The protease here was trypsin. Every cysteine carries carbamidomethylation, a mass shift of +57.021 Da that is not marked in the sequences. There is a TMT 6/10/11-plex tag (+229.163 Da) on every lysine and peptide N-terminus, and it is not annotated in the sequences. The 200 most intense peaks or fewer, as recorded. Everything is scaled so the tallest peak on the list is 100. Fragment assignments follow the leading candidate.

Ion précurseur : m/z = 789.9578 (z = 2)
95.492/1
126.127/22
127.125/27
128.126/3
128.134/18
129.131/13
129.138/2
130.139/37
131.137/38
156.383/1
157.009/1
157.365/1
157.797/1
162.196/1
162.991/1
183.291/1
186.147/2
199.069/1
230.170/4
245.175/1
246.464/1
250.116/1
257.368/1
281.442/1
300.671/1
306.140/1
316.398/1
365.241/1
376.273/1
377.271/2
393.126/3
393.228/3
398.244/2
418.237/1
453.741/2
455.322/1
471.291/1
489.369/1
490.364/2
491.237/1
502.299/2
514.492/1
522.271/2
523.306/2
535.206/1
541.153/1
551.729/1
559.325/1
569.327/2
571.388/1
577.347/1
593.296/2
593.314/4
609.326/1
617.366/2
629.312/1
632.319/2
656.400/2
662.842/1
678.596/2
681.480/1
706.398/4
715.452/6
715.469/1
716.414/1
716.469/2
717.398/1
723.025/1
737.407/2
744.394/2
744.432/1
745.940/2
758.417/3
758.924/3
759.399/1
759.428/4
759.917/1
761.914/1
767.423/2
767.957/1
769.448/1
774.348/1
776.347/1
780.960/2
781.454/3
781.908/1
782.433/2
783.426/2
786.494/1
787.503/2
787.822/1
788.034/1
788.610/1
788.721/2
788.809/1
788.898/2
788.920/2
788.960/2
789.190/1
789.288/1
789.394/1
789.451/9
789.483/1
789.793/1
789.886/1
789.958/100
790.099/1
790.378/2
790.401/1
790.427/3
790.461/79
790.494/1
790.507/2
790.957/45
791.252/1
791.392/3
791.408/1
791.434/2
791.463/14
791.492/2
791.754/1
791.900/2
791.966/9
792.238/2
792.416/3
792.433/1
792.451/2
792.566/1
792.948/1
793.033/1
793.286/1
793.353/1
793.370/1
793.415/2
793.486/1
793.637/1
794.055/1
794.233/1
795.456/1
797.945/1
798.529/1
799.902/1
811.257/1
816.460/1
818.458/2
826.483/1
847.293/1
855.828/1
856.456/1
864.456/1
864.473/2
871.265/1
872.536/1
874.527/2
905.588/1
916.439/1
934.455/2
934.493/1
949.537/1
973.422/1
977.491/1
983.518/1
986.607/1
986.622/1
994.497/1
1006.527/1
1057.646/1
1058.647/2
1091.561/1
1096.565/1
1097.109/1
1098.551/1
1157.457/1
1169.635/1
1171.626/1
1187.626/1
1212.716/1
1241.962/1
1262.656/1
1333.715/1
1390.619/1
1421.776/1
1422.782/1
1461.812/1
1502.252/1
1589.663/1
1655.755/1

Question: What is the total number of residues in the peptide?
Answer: It contains 10 residues.

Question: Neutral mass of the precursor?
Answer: Computed: 1577.901 Da. Method: (m/z − 1.00728) × 2.

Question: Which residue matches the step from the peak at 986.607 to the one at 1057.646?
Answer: Observed 71.039, residue mass 71.037, matched to alanine (A).

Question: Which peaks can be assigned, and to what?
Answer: y1 (376.273); y2 (489.369); y4 (715.452); y5 (786.494); y7 (986.607); y8 (1057.646); b1 (393.228); b2 (522.271); b3 (593.314); b4 (706.398); b6 (864.473); a1 (365.241); precursor-H2O 2+ (780.960); precursor-NH3 2+ (781.454); precursor 2+ (789.958); whole tag (230.170); reporter ion (126.127); reporter ion (127.125); reporter ion (128.126); reporter ion (128.134); reporter ion (129.131); reporter ion (129.138); reporter ion (130.139); reporter ion (131.137)

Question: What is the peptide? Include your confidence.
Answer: YEALSAPEIK (near certain)

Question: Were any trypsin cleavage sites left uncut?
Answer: Zero.

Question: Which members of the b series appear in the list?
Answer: b1, b2, b3, b4 and b6.